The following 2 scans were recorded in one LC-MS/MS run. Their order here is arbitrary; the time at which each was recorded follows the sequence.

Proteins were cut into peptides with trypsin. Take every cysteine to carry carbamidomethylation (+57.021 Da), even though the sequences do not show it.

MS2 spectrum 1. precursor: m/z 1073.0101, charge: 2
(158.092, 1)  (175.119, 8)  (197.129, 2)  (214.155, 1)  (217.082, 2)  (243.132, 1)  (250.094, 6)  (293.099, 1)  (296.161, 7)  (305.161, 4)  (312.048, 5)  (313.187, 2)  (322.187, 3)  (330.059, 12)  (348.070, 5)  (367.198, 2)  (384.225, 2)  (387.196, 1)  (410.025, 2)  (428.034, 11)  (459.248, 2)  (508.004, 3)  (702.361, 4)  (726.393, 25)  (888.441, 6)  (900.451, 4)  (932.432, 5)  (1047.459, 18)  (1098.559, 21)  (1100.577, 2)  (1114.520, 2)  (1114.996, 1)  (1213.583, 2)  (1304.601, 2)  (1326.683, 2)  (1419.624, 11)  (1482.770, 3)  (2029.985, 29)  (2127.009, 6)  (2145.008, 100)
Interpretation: DTETSERLDGLSDAFSVFR, 99%
Assignments:
175.119 y1 +R
322.187 y2 +F
726.393 y6
1098.559 y10
1213.583 y11 +D
1482.770 y13 +RL
900.451 y16^2 +TSE
2029.985 y18 +TE
217.082 b2 +DT
932.432 b8
1047.459 b9 +D
1304.601 b12 +GLS
1419.624 b13 +D
158.092 y1-17
305.161 y2-17
2145.008 p
Retention time: 64.3 min

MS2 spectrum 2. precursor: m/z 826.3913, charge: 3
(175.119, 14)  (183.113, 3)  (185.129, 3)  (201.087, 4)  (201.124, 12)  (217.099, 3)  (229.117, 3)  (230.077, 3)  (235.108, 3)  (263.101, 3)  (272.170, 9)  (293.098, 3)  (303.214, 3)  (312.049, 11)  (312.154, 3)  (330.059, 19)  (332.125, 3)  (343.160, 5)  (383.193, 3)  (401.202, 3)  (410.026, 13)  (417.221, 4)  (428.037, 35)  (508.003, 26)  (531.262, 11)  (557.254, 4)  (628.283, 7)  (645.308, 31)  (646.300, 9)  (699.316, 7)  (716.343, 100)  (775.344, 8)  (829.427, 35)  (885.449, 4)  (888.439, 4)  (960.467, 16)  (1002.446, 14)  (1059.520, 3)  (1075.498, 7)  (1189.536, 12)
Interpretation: ATSSDLAEIESALNDMIANNQNR, 99%
Assignments:
175.119 y1 +R
417.221 y3 +QN
531.262 y4 +N
645.308 y5 +N
716.343 y6 +A
829.427 y7 +I
960.467 y8 +M
1075.498 y9 +D
1189.536 y10 +N
646.300 b7
775.344 b8 +E
888.439 b9 +I
699.316 y6-17
557.254 b6-18
185.129 int. LA
201.087 int. AE
201.124 int. DL-28
229.117 int. DL
230.077 int. ND
343.160 int. LND
401.202 int. IESA
Retention time: 74.2 min